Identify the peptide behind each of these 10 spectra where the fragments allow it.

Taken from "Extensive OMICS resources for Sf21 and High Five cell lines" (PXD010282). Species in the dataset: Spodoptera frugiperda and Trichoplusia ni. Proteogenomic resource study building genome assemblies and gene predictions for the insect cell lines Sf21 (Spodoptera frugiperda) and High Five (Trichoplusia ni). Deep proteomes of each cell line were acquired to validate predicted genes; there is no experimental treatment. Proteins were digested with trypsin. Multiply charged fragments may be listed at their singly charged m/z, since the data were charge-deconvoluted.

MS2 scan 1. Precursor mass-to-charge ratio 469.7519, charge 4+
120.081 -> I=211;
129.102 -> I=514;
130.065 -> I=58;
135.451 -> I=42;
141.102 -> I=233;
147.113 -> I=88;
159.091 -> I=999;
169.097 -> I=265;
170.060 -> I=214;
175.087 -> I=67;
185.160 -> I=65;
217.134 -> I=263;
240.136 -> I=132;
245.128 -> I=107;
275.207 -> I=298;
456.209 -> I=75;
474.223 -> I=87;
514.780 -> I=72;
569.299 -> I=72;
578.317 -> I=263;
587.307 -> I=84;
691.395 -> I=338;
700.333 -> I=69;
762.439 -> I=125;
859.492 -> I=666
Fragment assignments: y1 +K at 147.113 | y2 +K at 275.207 | y5 +TSD at 578.317 | y6 +L at 691.395 | y7 +A at 762.439 | y8 +P at 859.492 | b4 at 474.223 | b5 +L at 587.307 | y1-H2O at 129.102 | y9-NH3²⁺ at 514.780 | b2-H2O at 240.136 | b4-H2O at 456.209 | b5-H2O at 569.299 | PA-CO internal at 141.102 | PA internal at 169.097 | PF-CO internal at 217.134 | PF internal at 245.128 | imm. F at 120.081 | imm. W at 159.091
Putative IDs:
1. EKTDLPFWPALTSDKK 99%
Elemental formula: C87H134N20O26; Mass error: +0.4 ppm; Backbone bonds with an ion: 8 of 15; Precursor neutral mass: 1874.978 Da

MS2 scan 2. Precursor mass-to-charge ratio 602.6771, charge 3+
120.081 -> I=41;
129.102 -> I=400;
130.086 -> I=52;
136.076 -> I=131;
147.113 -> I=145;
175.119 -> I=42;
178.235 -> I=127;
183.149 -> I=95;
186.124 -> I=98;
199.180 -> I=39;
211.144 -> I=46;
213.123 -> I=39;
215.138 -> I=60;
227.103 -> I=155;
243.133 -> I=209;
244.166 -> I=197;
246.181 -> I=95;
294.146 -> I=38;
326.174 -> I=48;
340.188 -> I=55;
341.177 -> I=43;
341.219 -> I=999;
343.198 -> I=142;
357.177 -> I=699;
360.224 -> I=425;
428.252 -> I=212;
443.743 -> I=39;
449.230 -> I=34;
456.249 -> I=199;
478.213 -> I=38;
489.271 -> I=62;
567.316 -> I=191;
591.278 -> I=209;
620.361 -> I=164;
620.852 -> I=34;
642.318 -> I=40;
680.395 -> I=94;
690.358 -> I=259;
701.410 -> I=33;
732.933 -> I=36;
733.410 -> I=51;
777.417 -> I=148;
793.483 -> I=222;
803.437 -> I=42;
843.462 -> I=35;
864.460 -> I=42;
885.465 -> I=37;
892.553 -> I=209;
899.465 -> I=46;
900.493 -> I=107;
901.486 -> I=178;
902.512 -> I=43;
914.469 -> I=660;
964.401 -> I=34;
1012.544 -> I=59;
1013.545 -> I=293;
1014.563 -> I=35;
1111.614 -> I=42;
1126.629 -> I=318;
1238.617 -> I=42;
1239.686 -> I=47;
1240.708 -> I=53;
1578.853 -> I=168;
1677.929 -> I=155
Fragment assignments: y1 +K at 147.113 | y2 +P at 244.166 | y3 +P at 341.219 | y5 +PE at 567.316 | y6 +L at 680.395 | y7 +L at 793.483 | y8 +V at 892.553 | y14 at 1578.853 | y15 +V at 1677.929 | b3 +KVD at 343.198 | b7 at 777.417 | b8 +H at 914.469 | b9 +V at 1013.545 | b10 +L at 1126.629 | b11²⁺ +L at 620.361 | b13²⁺ +PE at 733.410 | y1-H2O at 129.102 | y1-NH3 at 130.086 | b2-NH3 at 211.144 | b3-NH3 at 326.174 | b8-NH3²⁺ at 449.230 | PE internal at 227.103 | LPE internal at 340.188 | imm. Y at 136.076
Putative IDs:
1. KVDTYGLHVLLPEPPK 99%
Elemental formula: C85H136N20O23; Mass error: +0.4 ppm; Backbone bonds with an ion: 11 of 15; Precursor neutral mass: 1805.009 Da

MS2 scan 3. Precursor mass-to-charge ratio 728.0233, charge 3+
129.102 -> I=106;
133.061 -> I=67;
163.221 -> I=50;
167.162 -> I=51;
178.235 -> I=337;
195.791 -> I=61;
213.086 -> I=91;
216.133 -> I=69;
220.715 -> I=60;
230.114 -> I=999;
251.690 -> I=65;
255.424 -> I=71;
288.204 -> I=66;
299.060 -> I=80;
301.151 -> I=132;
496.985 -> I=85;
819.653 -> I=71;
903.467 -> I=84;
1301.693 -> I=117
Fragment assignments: y1 +N at 133.061 | y2 +P at 230.114 | b4 at 301.151 | y2-NH3 at 213.086 | SK internal at 216.133
Putative IDs:
1. AAASKPAASKPSYSQSYWAPN 60%
Precursor neutral mass: 2181.048 Da

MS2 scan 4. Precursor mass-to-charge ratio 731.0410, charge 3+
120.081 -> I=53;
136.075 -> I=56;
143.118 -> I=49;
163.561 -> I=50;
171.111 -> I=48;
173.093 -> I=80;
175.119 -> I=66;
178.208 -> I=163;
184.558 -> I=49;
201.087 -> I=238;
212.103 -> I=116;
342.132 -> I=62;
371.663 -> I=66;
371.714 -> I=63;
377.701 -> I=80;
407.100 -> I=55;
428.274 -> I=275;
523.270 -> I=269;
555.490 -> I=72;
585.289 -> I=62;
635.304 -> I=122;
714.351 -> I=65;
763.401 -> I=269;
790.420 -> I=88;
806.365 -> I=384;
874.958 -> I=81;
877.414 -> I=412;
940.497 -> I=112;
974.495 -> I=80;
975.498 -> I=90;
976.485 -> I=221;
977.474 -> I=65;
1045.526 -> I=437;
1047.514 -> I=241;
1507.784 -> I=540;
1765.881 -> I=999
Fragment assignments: y5 at 635.304 | y7 +GN at 806.365 | y8 +A at 877.414 | y9 +V at 976.485 | y10 +A at 1047.514 | b7 at 763.401 | b9 +PN at 974.495 | b10 +A at 1045.526 | b10²⁺ at 523.270 | b18-NH3 at 1765.881 | AV-CO internal at 143.118 | AV internal at 171.111 | PN internal at 212.103 | PED internal at 342.132 | imm. F at 120.081 | b9 M+1 at 975.498
Putative IDs:
1. KGFTDITPNAVAVAGNPEDFK 90%
Elemental formula: C98H151N25O32; Mass error: +2.5 ppm; Backbone bonds with an ion: 8 of 20; Precursor neutral mass: 2190.101 Da

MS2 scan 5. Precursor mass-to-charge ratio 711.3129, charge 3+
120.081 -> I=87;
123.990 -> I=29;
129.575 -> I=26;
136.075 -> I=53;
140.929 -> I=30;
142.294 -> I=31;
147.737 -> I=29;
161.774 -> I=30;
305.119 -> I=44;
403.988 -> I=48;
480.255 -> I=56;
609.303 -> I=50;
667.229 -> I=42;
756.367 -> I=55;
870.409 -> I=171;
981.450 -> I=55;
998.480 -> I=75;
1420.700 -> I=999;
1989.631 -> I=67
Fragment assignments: y4 at 480.255 | y5 +E at 609.303 | y6 +F at 756.367 | y7 +N at 870.409 | y8 +Q at 998.480 | y8-NH3 at 981.450 | imm. F at 120.081 | imm. Y at 136.075
Putative IDs:
1. YSEYYDEAIQNFEFASR 90%
Elemental formula: C97H130N22O33; Mass error: -0.1 ppm; Backbone bonds with an ion: 5 of 16; Precursor neutral mass: 2130.917 Da

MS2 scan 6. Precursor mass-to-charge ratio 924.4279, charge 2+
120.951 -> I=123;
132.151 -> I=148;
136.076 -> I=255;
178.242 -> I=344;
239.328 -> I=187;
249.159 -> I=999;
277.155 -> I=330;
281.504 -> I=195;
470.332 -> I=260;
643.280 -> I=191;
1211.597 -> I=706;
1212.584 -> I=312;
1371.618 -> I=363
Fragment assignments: y11 at 1211.597 | y12 +C[Carbamidomethyl] at 1371.618 | b2 +LY at 277.155 | a2 at 249.159 | imm. Y at 136.076
Putative IDs:
1. LYEAC[Carbamidomethyl]GTQSYENTLAK 60%
Precursor neutral mass: 1846.841 Da

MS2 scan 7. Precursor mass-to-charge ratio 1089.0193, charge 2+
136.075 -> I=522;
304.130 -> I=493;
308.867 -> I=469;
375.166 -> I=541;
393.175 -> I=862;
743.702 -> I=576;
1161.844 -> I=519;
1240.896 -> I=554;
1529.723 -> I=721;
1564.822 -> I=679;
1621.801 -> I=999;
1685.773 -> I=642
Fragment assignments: y13 at 1529.723 | y15 +GV at 1685.773 | b4 at 393.175 | y15-CH4SO at 1621.801 | b3-H2O at 304.130 | b4-H2O at 375.166 | imm. Y at 136.075
Putative IDs:
1. YASAVGVDVM[Oxidation]TFDSETELVK 60%
Precursor neutral mass: 2176.024 Da

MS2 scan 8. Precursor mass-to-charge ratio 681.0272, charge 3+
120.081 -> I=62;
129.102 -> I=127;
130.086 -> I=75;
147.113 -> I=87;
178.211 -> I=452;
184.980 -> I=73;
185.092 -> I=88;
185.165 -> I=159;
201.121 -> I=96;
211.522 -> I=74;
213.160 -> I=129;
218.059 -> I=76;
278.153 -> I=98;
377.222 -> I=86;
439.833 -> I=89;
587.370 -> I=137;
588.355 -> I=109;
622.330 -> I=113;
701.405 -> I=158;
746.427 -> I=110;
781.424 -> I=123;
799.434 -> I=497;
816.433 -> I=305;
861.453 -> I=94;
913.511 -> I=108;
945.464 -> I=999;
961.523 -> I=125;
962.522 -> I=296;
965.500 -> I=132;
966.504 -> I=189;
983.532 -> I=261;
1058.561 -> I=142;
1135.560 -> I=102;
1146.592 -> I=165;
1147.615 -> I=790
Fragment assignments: y1 +K at 147.113 | y2 +M at 278.153 | y3 +V at 377.222 | y5 +PL at 587.370 | y6 +N at 701.405 | y7 +D at 816.433 | y8 +E at 945.464 | y9 +I at 1058.561 | b7 at 799.434 | b9 +PS at 983.532 | y1-H2O at 129.102 | y1-NH3 at 130.086 | b7-H2O at 781.424 | b9-H2O at 965.500 | b9-NH3 at 966.504 | PS internal at 185.092 | LV-CO internal at 185.165 | LV internal at 213.160 | imm. F at 120.081
Putative IDs:
1. KPPFDLTPSIEDNPLVMK 99%
Elemental formula: C93H149N21O28S; Mass error: -0.2 ppm; Backbone bonds with an ion: 9 of 17; Precursor neutral mass: 2040.060 Da

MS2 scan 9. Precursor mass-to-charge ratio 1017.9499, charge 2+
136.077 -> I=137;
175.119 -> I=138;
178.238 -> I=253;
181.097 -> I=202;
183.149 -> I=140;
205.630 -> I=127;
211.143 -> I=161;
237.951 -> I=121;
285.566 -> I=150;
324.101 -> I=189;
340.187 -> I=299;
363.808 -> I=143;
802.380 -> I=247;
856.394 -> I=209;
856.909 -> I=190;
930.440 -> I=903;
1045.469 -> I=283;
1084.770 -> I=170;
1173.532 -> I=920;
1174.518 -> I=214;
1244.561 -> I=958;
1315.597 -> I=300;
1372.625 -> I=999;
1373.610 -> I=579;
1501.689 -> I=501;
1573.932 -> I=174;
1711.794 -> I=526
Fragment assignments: y1 +R at 175.119 | y10 at 802.380 | y12 +GA at 930.440 | y13 +D at 1045.469 | y15 +GA at 1173.532 | y16 +A at 1244.561 | y17 +A at 1315.597 | y18 +G at 1372.625 | y21 +PLE at 1711.794 | y21²⁺ at 856.394 | b2 +YC[Carbamidomethyl] at 324.101 | PL-CO internal at 183.149 | PL internal at 211.143 | PLE internal at 340.187 | imm. Y at 136.077
Putative IDs:
1. YC[Carbamidomethyl]PLEGAAGADGAAGGAGGEAGR 90%
Elemental formula: C82H127N27O32S; Mass error: -0.4 ppm; Backbone bonds with an ion: 9 of 22; Precursor neutral mass: 2033.885 Da

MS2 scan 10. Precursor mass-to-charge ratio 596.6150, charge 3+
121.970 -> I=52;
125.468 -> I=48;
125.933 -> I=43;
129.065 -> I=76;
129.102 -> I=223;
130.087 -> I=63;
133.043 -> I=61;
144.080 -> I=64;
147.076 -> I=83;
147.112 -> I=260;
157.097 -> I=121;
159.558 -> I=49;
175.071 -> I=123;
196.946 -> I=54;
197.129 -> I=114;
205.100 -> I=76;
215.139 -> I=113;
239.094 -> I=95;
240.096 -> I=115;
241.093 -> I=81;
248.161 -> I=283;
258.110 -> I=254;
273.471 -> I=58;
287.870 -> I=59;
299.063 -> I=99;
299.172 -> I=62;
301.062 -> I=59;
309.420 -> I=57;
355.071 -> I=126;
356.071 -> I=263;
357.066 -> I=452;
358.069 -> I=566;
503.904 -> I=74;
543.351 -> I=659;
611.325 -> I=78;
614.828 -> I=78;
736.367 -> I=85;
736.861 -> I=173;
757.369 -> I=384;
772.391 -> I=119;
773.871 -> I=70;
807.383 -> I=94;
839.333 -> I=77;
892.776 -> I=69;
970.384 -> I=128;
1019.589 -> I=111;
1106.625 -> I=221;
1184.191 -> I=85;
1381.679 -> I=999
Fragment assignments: y1 +K at 147.112 | y2 +T at 248.161 | y5 +PVV at 543.351 | y9 at 1019.589 | y10 +S at 1106.625 | y11²⁺ +D at 611.325 | y12 +C[Carbamidomethyl] at 1381.679 | y14²⁺ +TM at 807.383 | b2 +SS at 175.071 | y1-H2O at 129.102 | y1-NH3 at 130.087 | y4-NH3²⁺ at 215.139 | b3-H2O at 258.110 | a2 at 147.076 | PV internal at 197.129 | imm. C(cam) at 133.043
Putative IDs:
1. SSTMC[Carbamidomethyl]DSPEHIPVVTK 99%
Elemental formula: C74H122N20O27S2; Mass error: +0.1 ppm; Backbone bonds with an ion: 8 of 15; Precursor neutral mass: 1786.823 Da